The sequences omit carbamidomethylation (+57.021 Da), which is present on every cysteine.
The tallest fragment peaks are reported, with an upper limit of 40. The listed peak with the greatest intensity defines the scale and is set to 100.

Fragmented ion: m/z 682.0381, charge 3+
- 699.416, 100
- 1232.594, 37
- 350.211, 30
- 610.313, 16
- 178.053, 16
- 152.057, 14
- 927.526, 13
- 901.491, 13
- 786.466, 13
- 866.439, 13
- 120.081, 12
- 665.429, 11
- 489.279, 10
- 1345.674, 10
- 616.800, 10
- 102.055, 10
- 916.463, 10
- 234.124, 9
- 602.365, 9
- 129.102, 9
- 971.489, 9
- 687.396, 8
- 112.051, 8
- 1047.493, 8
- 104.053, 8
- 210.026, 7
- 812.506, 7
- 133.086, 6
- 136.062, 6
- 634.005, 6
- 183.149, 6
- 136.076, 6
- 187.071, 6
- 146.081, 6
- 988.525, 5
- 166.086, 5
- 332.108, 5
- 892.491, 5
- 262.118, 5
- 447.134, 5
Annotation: Imm-E at 102.055, Imm-F at 120.081, a2+ at 234.124, b2+ at 262.118, internal DSE at 332.108, y6++ at 350.211, internal DSED at 447.134, y4+ at 489.279, y5+ at 602.365, b11++ at 616.800, b6+ at 687.396, y6+ at 699.416, b7+ at 786.466, y7+ at 812.506, b8+ at 901.491, y8+ at 927.526, b9-NH3+ at 971.489, b9+ at 988.525, b11+ at 1232.594, b12+ at 1345.674
Sequence: NFIRGVVDSEDLPLNISR
Match confidence: 0.99
Chemical formula: C89H146N26O29
Monoisotopic mass: 2043.0749 Da
Precursor error: +8.6 ppm
Explained intensity: 65%
Bond coverage: 10 of 17
Precursor neutral mass: 2043.092 Da

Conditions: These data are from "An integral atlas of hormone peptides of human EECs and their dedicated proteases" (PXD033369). Sampled organism(s): Homo sapiens. Recorded for this sample: genotype: CPE knockout. Protease: trypsin. What were the spectra measured on? Orbitrap Exploris 480.